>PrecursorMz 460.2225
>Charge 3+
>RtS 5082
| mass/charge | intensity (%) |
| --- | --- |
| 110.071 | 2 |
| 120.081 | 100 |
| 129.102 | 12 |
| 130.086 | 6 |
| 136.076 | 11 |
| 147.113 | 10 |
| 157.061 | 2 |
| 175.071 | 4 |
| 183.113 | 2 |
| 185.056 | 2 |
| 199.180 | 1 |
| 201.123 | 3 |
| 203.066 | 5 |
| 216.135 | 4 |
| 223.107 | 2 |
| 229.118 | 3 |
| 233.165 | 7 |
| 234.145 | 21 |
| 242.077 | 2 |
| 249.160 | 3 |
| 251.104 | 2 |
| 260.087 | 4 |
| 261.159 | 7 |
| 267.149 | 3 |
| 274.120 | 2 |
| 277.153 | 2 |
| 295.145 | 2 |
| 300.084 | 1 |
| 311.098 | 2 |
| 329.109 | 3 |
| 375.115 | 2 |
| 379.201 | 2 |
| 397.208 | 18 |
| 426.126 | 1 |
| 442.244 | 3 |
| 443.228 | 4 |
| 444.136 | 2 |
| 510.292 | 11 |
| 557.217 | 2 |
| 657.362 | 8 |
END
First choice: LDSDGSFFLYSK - 99%
Calculated mass: 1377.6452 Da; Mass error: +0.3 ppm; Bonds covered: 6 of 11; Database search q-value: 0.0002; Observed mass: 1377.646 Da; Residues the ladder does not order: L1-D2, S3-F7
Ions assigned: 120.081 [F immonium], 129.102 [y1-H2O], 130.086 [y1-NH3], 136.076 [Y immonium], 147.113 [y1], 175.071 [DS-CO internal], 185.056 [DS-H2O internal], 201.123 [a2], 203.066 [DS internal], 216.135 [y2-H2O], 223.107 [YS-CO internal], 229.118 [b2], 233.165 [FL-CO internal], 234.145 [y2], 242.077 [SDG-H2O internal], 249.160 [LY-CO internal], 251.104 [YS internal], 260.087 [SDG internal], 261.159 [FL internal], 267.149 [FF-CO internal], 277.153 [LY internal], 295.145 [FF internal], 375.115 [DSDG internal], 379.201 [y3-H2O], 397.208 [y3], 510.292 [y4], 557.217 [b6-H2O], 657.362 [y5]

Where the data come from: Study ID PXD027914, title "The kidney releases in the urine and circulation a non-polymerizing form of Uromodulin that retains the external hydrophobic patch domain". This sample is of Homo sapiens origin. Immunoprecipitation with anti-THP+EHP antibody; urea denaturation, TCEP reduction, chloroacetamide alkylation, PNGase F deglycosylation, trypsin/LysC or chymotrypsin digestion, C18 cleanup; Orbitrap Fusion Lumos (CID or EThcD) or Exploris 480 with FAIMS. Recorded for this sample: material: urine; method: Orbitrap Exploris 480, FAIMS 3 compensation voltages, 180 min gradient. The proteins had been digested by trypsin. The method of fragmentation was HCD.